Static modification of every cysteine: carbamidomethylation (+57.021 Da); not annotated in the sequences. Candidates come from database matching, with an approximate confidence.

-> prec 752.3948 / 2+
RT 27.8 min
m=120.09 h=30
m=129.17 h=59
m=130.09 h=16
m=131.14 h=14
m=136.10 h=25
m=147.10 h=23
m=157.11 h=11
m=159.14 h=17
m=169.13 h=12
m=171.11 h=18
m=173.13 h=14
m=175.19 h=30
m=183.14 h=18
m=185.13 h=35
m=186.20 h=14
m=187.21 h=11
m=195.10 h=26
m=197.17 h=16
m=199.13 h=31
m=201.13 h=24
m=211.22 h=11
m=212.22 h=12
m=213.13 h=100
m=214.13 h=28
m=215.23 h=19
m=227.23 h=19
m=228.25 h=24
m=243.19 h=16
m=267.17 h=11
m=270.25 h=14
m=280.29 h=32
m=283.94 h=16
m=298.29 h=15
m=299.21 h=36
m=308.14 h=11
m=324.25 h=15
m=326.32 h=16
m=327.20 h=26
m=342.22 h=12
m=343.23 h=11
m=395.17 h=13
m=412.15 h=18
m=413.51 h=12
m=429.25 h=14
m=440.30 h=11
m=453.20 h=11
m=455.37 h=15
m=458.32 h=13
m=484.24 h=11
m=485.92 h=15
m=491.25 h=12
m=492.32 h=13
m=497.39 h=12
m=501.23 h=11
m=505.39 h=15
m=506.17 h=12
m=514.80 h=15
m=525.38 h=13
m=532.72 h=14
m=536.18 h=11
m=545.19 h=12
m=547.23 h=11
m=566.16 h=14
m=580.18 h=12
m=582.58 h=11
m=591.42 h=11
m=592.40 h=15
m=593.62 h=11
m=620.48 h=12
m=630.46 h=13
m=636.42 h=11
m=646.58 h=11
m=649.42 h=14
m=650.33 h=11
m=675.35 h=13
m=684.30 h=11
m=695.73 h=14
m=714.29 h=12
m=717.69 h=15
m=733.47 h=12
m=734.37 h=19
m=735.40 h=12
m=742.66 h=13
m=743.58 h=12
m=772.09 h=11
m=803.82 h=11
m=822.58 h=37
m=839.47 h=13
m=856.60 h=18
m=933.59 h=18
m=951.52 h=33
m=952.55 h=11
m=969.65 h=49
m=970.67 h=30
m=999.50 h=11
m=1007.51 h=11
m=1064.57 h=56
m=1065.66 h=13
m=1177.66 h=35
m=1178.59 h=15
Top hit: LGGVLLESDDAMKR (99%)
Error: -0.8 ppm; Explained intensity: 20%; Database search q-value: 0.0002; Protein match: Acetylglutamate kinase (argB, P57157); Position in protein: 8-21; Precursor neutral mass: 1502.775 Da; Order not fixed by the main ion series: L1-G2, A11-K13
Peak labels: b2 171.11, y1 175.19, b3 228.25, b4 327.20, b5 440.30, y4 505.39, y5 620.48, y6 735.40, y7 822.58, y8 951.52, y8 13C 952.55, b10 999.50, y9 1064.57, y9 13C 1065.66, y10 1177.66, y10 13C 1178.59

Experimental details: The sample comes from Buchnera aphidicola str. APS (Acyrthosiphon pisum). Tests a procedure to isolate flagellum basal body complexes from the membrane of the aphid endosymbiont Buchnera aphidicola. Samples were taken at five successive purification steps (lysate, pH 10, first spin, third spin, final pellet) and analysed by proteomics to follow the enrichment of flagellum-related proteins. Sample details: strain: APS (symbiont of Acyrthosiphon pisum); material: Buchnera cells isolated from pea aphids; host: Acyrthosiphon pisum line LSR1, 4th instar. Proteolysis: trypsin. Instrument of acquisition: Orbitrap Fusion. MS2 resolution: low (0.5 m/z tolerance).